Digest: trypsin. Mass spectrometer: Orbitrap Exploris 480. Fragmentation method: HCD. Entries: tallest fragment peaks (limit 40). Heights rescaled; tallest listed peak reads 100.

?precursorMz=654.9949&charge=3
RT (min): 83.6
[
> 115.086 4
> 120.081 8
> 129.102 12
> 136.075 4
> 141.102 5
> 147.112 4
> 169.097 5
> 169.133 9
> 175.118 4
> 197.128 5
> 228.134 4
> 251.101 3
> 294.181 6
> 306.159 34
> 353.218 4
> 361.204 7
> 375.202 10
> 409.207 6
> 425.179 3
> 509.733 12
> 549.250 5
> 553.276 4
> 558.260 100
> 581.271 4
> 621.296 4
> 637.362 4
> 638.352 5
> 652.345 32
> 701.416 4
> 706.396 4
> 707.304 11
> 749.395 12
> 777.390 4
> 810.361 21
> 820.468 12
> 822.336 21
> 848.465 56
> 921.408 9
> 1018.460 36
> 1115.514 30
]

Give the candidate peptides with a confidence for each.
VKGGYFPVPPVDSAQDMR
Assignment confidence: 0.99

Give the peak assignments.
120.08: F immonium, 136.08: Y immonium, 169.13: internal PV-28, 175.12: y1, 197.13: internal PV, 294.18: internal PVP, 306.16: y2, 375.20: b7^2+, 409.21: internal PPVD, 425.18: internal GGYF, 509.73: y9^2+, 558.26: y10^2+, 652.35: b6, 749.40: b7, 820.47: a8, 822.34: y7, 848.47: b8, 921.41: y8, 1018.46: y9, 1115.51: y10

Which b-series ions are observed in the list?
b6, b7 and b8.

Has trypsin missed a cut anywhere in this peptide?
Cleavage did not occur after K2; the total is 1.

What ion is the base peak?
m/z 558.260 is assigned as y10^2+, that is, the last 10 residues (PPVDSAQDMR), charge 2+.